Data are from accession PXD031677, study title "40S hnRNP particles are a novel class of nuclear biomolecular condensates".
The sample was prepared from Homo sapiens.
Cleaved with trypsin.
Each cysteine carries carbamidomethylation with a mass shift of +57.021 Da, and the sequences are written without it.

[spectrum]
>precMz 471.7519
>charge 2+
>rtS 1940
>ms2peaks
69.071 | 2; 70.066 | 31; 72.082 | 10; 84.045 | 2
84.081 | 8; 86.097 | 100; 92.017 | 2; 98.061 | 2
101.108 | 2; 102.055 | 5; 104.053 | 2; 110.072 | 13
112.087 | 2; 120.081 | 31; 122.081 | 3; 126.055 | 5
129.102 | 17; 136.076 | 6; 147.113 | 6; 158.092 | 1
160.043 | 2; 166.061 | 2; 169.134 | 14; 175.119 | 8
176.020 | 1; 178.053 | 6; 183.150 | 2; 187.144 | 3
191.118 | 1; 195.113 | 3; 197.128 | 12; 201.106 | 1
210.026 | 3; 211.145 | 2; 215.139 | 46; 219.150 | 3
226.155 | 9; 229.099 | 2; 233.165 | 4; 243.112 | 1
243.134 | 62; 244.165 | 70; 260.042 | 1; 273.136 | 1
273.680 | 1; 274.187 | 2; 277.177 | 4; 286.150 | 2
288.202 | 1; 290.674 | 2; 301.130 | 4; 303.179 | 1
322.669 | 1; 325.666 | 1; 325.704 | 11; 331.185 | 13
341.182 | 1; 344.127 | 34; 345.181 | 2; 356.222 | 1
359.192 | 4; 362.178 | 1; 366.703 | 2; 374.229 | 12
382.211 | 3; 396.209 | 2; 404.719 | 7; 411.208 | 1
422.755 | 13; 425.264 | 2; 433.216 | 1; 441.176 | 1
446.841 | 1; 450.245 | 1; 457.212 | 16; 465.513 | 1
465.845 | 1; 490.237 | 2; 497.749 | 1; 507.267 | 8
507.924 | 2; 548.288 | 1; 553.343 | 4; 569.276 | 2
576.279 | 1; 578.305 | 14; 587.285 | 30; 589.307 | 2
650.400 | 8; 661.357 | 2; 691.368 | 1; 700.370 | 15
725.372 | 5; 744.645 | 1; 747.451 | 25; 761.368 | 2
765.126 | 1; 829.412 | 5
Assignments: P immonium = 70.07; E-H2O immonium = 84.05; K-NH3 immonium = 84.08; L/I immonium = 86.10; K immonium = 101.11; E immonium = 102.06; M immonium = 104.05; y1-H2O = 129.10; y1 = 147.11; int. LP-CO = 183.15; int. PM-CO = 201.11; int. LP = 211.15; a2 = 215.14; y2-H2O = 226.16; int. PM = 229.10; b2 = 243.13; y2 = 244.17; y3-H2O = 341.18; int. PMD = 344.13; b3 = 356.22; y3 = 359.19; int. LPMD = 457.21; y4 = 490.24; y5-H2O = 569.28; y5 = 587.29; y6 = 700.37; y7 = 829.41
Peptide call: IELPMDPK [almost certain]
Mods: none | Chemical formula: C42H71N9O13S | Theoretical neutral mass: 941.4892 Da | Error: +0.0 ppm | Explained intensity: 60% | Protein: Heterogeneous nuclear ribonucleoprotein A/B (HNRNPAB, Q99729) | Location: 183-190 | Species: Homo sapiens | Specificity: one end was not made by the enzyme | Order taken from the database: none